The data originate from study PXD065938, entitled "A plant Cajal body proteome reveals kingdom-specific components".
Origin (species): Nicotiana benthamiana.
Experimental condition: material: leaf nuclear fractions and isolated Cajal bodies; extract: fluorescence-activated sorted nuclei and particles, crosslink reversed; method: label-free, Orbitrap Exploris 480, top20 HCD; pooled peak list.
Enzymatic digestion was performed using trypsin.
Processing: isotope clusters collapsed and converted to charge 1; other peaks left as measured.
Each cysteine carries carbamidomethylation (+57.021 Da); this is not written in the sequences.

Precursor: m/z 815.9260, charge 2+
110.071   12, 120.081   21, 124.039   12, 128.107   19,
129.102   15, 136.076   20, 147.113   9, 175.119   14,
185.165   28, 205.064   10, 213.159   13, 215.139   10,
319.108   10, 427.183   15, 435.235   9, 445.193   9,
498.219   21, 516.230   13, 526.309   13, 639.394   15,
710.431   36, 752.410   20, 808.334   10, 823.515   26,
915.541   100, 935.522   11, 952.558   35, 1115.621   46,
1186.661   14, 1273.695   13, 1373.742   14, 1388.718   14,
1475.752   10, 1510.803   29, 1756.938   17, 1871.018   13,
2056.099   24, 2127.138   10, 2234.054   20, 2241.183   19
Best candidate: (+42.01)-LSDSAYEIALTHIR, 0.90
PTMs: acetylation on the N-terminus; Molecular formula: C72H115N19O24; Calculated mass: 1629.8362 Da; Mass error: +0.7 ppm; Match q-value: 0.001; Neutral mass: 1629.837 Da
Peak labels:
110.071	immonium H
128.107	a1
136.076	immonium Y
175.119	y1
215.139	a2
427.183	b4-H2O
445.193	b4
498.219	b5-H2O
516.230	b5
526.309	y4
639.394	y5
710.431	y6
808.334	b7
823.515	y7
935.522	y8-NH3
952.558	y8
1115.621	y9
1186.661	y10
1273.695	y11
1388.718	y12
1475.752	y13